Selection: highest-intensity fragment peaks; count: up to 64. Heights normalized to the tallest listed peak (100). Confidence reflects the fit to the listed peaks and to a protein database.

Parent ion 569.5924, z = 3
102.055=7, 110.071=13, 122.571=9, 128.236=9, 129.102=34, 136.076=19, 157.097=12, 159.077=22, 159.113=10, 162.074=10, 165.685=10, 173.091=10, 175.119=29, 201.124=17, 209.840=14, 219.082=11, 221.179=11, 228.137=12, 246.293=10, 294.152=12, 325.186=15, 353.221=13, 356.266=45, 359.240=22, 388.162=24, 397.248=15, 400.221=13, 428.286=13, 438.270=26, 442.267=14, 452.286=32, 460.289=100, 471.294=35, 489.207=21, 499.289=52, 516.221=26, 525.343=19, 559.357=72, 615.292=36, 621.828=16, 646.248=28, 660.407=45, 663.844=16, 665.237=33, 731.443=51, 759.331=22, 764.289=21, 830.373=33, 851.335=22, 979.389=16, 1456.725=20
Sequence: LNC(+57.02)QVIGASVDSHFC(+57.02) (prob. 99%)
PTMs: carbamidomethylation on C3 and carbamidomethylation on C15
Calculated monoisotopic mass: 1705.7552 Da
Precursor neutral mass: 1705.755 Da
Residues the ladder does not order: L1-N2, G7-A8, D11-C15
Annotation: 110.071 [imm. H], 228.137 [b2], 388.162 [b3], 516.221 [b4], 615.292 [b5], 665.237 [y5], 764.289 [y6], 851.335 [y7], 979.389 [y9]

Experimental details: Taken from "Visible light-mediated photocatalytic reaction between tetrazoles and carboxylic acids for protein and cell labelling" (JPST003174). The proteins were cleaved with trypsin. The method of fragmentation was HCD.